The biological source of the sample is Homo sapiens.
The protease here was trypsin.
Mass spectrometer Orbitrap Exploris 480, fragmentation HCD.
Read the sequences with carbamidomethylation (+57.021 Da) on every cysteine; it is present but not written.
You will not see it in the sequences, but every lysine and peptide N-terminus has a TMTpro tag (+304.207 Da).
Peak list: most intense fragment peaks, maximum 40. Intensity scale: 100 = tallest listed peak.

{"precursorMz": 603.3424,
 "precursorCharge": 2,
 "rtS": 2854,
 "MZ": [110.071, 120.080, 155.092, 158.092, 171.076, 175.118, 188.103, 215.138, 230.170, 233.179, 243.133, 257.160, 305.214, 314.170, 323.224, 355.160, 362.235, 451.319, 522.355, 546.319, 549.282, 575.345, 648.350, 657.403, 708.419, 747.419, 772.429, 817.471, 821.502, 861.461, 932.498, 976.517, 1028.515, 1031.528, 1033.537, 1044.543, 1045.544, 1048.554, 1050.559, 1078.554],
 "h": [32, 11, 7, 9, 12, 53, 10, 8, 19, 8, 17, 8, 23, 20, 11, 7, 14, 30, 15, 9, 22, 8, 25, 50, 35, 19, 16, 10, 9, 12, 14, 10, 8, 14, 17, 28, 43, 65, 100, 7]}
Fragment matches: 158.09 = y1-17; 175.12 = y1; 257.16 = y2-17; 305.21 = whole tag; 314.17 = int. DVV; 549.28 = b2; 648.35 = b3; 657.40 = y6; 747.42 = b4; 772.43 = y7; 861.46 = b5; 932.50 = b6
Top candidate: Q(+0.98)DVVNAVR
Certainty: very strong
Mods: deamidation on Q1
Calculated monoisotopic mass: 1204.6736 Da
Mass error: -2.8 ppm
Share of listed intensity explained: 32%
Bond coverage: 7 of 7
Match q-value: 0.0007
From protein: Collagen alpha-3(VI) chain (COL6A3, P12111)
Species: Homo sapiens
Neutral mass: 1204.670 Da